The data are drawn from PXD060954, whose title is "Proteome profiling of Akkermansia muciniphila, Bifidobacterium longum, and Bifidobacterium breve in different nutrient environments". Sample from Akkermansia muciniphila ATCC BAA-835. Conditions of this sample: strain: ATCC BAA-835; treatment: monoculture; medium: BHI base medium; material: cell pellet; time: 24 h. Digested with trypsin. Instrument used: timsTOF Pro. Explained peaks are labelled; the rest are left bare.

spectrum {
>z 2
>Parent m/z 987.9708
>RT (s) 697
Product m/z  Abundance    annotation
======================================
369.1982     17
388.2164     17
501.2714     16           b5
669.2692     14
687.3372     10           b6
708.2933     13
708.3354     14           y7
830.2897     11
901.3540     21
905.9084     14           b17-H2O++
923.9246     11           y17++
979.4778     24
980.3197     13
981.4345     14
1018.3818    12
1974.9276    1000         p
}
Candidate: KGDTVWLHQSDGSC[Carbamidomethyl]ISGK
Estimated confidence: 60%
Other possibilities: n/a
Precursor neutral mass: 1973.927 Da